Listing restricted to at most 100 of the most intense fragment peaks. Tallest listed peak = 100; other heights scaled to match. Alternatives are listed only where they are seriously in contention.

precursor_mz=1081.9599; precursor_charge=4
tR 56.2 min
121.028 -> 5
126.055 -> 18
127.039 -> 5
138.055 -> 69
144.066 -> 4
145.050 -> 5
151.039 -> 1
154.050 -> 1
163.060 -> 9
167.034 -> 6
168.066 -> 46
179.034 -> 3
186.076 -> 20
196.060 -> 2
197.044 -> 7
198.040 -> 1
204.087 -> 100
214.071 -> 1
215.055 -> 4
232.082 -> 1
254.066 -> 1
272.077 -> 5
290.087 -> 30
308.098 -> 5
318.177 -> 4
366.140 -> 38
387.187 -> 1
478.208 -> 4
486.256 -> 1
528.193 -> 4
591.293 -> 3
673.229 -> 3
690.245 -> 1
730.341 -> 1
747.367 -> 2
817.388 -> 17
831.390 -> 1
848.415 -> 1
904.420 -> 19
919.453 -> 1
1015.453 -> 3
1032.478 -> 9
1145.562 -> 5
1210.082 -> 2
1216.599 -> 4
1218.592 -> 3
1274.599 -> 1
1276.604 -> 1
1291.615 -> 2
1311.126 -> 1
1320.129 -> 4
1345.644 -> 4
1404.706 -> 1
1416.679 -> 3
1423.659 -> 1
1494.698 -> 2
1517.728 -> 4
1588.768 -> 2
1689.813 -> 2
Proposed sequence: SLGEVN(+1888.65)FTATAEALQSPELC(+57.02)GNK (confidence 90%)
Modified residues: an N-glycan of composition HexNAc3Hex6NeuGc1 on N6 and carbamidomethylation on C20
Calculated mass: 4323.8092 Da
Error: +0.3 ppm
Matched intensity: 83%
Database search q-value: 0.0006
Organism: Mus musculus
Observed mass: 4323.810 Da
Stretches of unproven order: S1-E4, N6-F7, P17-E18, G21-K23
Annotated peaks:
mz,ion
138.055,ox HexNAc fragment
144.066,ox HexNAc fragment
168.066,ox HexNAc-2H2O
186.076,ox HexNAc-H2O
204.087,ox HexNAc
290.087,ox NeuGc-H2O
308.098,ox NeuGc
318.177,y3
366.140,ox HexHexNAc
387.187,b4
478.208,y4
486.256,b5
528.193,ox Hex2HexNAc
591.293,y5
730.341,b7-17
747.367,b7
817.388,y7
831.390,b8-17
848.415,b8
904.420,y8
919.453,b9
1015.453,y9-17
1032.478,y9
1145.562,y10
1216.599,y11
1218.592,Y0(2+)
1274.599,b13-17
1291.615,b13
1320.129,Y1(2+)
1345.644,y12
1404.706,b14
1416.679,y13
1517.728,y14
1588.768,y15
1689.813,y16

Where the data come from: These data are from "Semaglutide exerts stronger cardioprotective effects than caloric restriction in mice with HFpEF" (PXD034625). Origin (species): Mus musculus. The protease used was trypsin. Fragment ions were generated by HCD.